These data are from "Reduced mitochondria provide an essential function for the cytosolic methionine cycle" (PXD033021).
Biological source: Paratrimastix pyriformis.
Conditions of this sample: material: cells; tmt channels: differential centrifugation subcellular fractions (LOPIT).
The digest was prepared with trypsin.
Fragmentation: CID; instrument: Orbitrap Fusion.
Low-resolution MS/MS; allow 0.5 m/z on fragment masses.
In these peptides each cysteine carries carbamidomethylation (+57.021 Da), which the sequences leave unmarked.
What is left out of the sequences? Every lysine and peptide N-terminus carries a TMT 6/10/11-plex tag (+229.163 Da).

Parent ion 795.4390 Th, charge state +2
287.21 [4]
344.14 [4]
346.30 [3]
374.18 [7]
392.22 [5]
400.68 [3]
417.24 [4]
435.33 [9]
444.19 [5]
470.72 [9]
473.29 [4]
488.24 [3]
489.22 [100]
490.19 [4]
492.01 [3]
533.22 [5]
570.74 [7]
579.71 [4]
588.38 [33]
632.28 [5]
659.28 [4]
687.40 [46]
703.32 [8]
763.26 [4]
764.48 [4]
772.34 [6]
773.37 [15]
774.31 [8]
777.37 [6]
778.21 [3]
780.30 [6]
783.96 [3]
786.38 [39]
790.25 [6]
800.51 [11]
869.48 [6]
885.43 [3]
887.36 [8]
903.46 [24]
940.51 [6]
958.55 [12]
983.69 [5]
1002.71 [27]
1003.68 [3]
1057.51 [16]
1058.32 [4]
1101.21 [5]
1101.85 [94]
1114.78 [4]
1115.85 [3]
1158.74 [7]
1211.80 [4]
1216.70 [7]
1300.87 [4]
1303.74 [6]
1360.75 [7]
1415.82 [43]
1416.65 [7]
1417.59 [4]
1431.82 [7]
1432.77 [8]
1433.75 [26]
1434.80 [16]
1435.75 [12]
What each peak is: 533.22 is y5, 632.28 is y6, 703.32 is y7, 903.46 is y9, 1002.71 is y10, 1101.85 is y11, 1216.70 is y12, 1303.74 is y13, 287.21 is b1, 374.18 is b2, 489.22 is b3, 588.38 is b4, 687.40 is b5, 800.51 is b6, 887.36 is b7, 958.55 is b8, 1057.51 is b9, 1158.74 is b10, 1300.87 is b12, 1415.82 is b13, 344.14 is y3-NH3, 773.37 is y8-NH3, 885.43 is y9-H2O, 869.48 is b7-H2O, 940.51 is b8-H2O, 1211.80 is b11-H2O, 346.30 is a2, 659.28 is a5, 786.38 is prec-H2O++, 490.19 is b3 13C, 774.31 is y8-NH3 13C, 1003.68 is y10 13C, 1058.32 is b9 13C, 1416.65 is b13 13C
Hits:
  GSDVVISAVTAADR - confident
Monoisotopic mass: 1588.8623 Da; Mass error: +0.7 ppm; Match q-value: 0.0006; Source protein: Ornithine cyclodeaminase (PAPYR_8564, A0ABQ8UAD1); Protein positions: 202-215; Organism: Paratrimastix pyriformis; Precursor neutral mass: 1588.863 Da; Residues the ladder does not order: none